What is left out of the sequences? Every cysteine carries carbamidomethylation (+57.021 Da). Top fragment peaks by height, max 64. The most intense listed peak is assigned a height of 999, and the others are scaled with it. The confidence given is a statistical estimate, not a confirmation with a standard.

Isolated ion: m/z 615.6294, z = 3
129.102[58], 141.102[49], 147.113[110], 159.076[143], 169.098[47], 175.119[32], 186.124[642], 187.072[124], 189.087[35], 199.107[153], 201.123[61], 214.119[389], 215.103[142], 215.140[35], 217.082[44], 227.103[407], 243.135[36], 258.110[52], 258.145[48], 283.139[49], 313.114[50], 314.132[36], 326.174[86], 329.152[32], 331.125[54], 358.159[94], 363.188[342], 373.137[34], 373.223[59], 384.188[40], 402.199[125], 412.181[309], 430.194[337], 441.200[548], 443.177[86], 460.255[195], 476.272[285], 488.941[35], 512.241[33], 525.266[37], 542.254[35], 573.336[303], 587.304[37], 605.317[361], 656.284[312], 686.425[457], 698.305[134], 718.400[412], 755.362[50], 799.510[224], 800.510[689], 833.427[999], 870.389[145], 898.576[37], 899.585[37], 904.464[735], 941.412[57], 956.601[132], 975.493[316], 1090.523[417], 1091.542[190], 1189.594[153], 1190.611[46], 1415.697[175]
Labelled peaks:
  147.113 y1
  363.188 y3
  476.272 y4
  605.317 y5
  718.400 y6
  833.427 y7
  904.464 y8
  975.493 y9
  1090.523 y10
  1189.594 y11
  1415.697 y13
  214.119 b2
  430.194 b4
  656.284 b6
  755.362 b7
  870.389 b8
  941.412 b9
  129.102 y1-H2O
  258.145 y2-H2O
  587.304 y5-H2O
  283.139 b3-H2O
  412.181 b4-H2O
  186.124 a2
  402.199 a4
  159.076 int. DA-CO
  187.072 int. DA
  189.087 int. SE-CO
  199.107 int. EP-CO
  201.123 int. LS
  215.103 int. VD
  215.140 int. LE-CO
  217.082 int. SE
  227.103 int. EP
  243.135 int. LE
  258.110 int. DAA
  326.174 int. PEV
  358.159 int. DLE
  373.137 int. DAAD
  441.200 int. PEVD
  443.177 int. SEPE
Interpretation: NVSEPEVDAADLELSEK (confidence 99%)
Mods: none
Elemental formula: C77H125N19O33
Calculated monoisotopic mass: 1843.8687 Da
Mass error: -1.3 ppm
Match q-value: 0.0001
From protein: DNA-(apurinic or apyrimidinic site) endonuclease (LOC113508536, A0A7E5X477)
Residues: 30-46
Species: Trichoplusia ni
Observed mass: 1843.866 Da

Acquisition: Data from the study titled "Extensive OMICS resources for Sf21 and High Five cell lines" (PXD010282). Species in the dataset: Spodoptera frugiperda and Trichoplusia ni. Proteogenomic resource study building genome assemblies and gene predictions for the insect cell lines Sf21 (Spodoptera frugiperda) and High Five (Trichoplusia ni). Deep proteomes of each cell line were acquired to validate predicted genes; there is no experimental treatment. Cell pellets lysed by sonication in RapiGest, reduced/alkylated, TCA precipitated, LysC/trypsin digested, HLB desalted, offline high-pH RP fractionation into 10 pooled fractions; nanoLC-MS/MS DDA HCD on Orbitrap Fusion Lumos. Conditions of this sample: strain: High Five; material: cells; extract: tryptic peptides, high pH reversed-phase prefractionated; method: MaxQuant Andromeda peak list, HCD FTMS. The proteins underwent trypsin digestion. These are deconvoluted peaks, so an ion of higher charge, the precursor included, can appear at its 1+ m/z.